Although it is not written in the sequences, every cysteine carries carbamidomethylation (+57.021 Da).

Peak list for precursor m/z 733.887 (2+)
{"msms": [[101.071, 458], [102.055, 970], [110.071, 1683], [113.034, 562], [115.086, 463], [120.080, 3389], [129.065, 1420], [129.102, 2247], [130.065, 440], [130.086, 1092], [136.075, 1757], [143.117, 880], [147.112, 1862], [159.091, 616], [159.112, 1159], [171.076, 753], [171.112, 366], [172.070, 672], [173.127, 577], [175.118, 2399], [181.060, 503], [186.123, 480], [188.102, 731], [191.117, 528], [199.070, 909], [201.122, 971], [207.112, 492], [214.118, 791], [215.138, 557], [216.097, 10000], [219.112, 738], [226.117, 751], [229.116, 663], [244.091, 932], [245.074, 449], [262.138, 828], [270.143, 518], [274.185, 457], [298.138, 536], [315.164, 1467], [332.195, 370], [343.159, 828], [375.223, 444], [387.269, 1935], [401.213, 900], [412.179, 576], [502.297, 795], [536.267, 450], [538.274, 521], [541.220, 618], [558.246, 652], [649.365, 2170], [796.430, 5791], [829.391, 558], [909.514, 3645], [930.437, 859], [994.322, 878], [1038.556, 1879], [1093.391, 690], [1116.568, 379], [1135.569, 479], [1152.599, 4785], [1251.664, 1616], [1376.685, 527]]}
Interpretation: TNVNEIFFDLVR
Certainty: 0.99
Could also be: n/a
PTMs: none; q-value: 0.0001; Protein: small monomeric GTPase (TRIADDRAFT_55369, B3RUQ0); Observed mass: 1465.759 Da
Peak labels: 102.055 imm E | 120.080 imm F | 175.118 y1 | 186.123 int NV-CO | 188.102 a2 | 199.070 b2-NH3 | 201.122 int DL-CO | 214.118 int NV | 216.097 b2 | 229.116 int DL | 244.091 int NE | 274.185 y2 | 298.138 b3-NH3 | 315.164 b3 | 343.159 int VNE | 387.269 y3 | 412.179 b4-NH3 | 502.297 y4 | 541.220 b5-NH3 | 558.246 b5 | 649.365 y5 | 796.430 y6 | 909.514 y7 | 1038.556 y8 | 1135.569 y9-NH3 | 1152.599 y9 | 1251.664 y10

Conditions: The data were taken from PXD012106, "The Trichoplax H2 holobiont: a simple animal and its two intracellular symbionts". The sample comes from Trichoplax sp. H2. The protease here was trypsin. Peptides were fragmented with HCD and the spectra were recorded on Q Exactive.